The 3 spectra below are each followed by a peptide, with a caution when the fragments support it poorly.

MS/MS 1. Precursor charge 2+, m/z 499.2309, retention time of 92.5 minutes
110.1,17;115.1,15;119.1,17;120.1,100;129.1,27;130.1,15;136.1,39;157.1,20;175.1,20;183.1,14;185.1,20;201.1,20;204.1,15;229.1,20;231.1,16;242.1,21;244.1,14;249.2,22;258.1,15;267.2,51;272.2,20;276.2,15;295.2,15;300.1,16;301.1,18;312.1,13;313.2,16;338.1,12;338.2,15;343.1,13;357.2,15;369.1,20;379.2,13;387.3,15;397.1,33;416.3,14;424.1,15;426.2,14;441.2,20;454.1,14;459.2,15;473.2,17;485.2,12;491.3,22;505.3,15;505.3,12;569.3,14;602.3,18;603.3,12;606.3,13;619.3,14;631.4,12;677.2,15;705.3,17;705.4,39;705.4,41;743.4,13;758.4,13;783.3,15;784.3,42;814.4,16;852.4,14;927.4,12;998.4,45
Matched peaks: {"136.1": "imm. Y", "157.1": "y1-H2O", "175.1": "y1", "258.1": "b2", "338.2": "y2", "416.3": "a3", "426.2": "b3-H2O"}
Possible identities:
#1 QEWTDYR [55%]

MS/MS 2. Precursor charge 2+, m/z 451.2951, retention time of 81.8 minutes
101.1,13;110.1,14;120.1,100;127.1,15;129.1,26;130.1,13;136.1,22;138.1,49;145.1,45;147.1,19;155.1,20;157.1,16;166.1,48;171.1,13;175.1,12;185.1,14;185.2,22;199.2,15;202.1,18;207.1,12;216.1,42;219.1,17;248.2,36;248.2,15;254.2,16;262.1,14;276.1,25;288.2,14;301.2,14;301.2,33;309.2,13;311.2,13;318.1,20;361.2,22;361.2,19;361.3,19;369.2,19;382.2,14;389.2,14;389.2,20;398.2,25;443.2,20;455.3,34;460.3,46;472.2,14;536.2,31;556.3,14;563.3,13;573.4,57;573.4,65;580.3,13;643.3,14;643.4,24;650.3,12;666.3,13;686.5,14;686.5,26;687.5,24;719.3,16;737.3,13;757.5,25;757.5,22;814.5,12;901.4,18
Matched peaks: {"101.1": "a1", "129.1": "y1-H2O", "147.1": "y1", "199.2": "b2-NH3", "216.1": "b2", "276.1": "y2", "301.2": "a3", "311.2": "b3-H2O", "389.2": "y3", "460.3": "y4", "573.4": "y5", "686.5": "y6"}
Possible identities:
#1 KSLLALEK [98%]

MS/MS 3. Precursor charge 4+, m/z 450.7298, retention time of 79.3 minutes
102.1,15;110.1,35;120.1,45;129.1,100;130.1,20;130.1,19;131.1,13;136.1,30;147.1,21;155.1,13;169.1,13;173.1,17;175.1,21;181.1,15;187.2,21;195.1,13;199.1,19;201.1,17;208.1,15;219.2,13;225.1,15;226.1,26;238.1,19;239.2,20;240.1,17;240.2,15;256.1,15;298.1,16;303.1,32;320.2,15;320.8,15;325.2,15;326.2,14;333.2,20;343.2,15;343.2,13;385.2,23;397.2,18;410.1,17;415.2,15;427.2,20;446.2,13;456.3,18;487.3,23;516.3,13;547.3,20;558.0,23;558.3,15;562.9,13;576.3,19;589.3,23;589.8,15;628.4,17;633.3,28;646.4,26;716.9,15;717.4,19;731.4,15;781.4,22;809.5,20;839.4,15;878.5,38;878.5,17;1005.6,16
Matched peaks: {"136.1": "imm. Y", "175.1": "y1", "303.1": "y2", "385.2": "b3-H2O or y6²⁺", "516.3": "b8²⁺", "589.3": "b4"}
Possible identities:
#1 [Gln->pyro-Glu]-QQYWTEVLQPLQQR [45%]

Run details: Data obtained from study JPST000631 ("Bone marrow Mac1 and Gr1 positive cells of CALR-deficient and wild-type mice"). The sample was sourced from Mus musculus. The study examines how calreticulin (Calr) deficiency affects the proteome of Mac1- and Gr1-positive bone marrow cells. Hematopoietic-specific Calr knockout mice (Mx-cre;Calr f/-) were compared with control mice (Mx-cre;Calr+/+) using label-free 2DICAL proteomic analysis. The proteins were cleaved with trypsin. Mass spectrometer: TripleTOF 5600. Low-resolution MS/MS; allow 0.5 m/z on fragment masses.